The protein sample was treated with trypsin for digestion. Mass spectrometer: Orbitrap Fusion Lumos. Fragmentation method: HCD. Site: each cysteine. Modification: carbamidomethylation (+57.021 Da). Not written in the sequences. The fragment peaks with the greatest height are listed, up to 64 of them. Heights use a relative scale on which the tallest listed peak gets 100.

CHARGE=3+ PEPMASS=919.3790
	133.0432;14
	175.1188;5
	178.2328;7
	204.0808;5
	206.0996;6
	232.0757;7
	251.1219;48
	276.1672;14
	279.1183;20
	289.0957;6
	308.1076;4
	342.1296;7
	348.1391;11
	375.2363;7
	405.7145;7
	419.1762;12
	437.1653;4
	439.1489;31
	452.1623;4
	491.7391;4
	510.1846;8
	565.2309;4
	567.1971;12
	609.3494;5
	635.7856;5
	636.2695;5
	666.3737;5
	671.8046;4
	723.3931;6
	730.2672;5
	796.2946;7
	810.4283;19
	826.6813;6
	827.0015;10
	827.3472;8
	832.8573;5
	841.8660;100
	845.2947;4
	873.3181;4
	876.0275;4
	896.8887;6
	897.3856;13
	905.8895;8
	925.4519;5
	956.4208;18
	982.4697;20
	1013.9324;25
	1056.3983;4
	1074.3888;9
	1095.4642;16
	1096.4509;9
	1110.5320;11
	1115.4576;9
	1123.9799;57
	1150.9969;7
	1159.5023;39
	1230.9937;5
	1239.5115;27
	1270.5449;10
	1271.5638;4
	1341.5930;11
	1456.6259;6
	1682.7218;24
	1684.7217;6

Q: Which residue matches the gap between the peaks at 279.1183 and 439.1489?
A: The observed gap, 160.0306, agrees with the residue mass of cysteine (C) with carbamidomethylation, 160.0306.

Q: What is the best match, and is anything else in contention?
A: MFCAGYDTQPEDACQGDSGGPHVTR, 0.99

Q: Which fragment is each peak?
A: 841.8660: y16^2+, 1123.9799: y21^2+, 251.1219: a2, 1159.5023: y22^2+, 439.1489: b3, 1239.5115: y23^2+, 1013.9324: y19^2+, 1682.7218: y16, 279.1183: b2, 982.4697: y10, 810.4283: y8, 956.4208: y18^2+, 1095.4642: y20^2+, 133.0432: C(cam) immonium, 276.1672: y2, 897.3856: y17-NH3^2+, 1341.5930: y13, 1110.5320: y11, 1115.4576: y21-NH3^2+, 510.1846: b4, 905.8895: y17^2+, 375.2363: y3, 342.1296: int(PED), 405.7145: y8^2+, 232.0757: int(CA), 896.8887: y17-H2O^2+, 723.3931: y7, 1456.6259: y14, 289.0957: int(CQ), 666.3737: y6, 609.3494: y5, 204.0808: int(CA-CO), 175.1188: y1, 730.2672: b6, 925.4519: y9, 832.8573: y16-H2O^2+, 1230.9937: y23-NH3^2+, 635.7856: y12^2+, 1056.3983: b9-H2O, 491.7391: y10^2+, 437.1653: int(GYDT), 452.1623: int(CAGY), 308.1076: int(FC), 845.2947: b7

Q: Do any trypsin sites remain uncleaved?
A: It has none.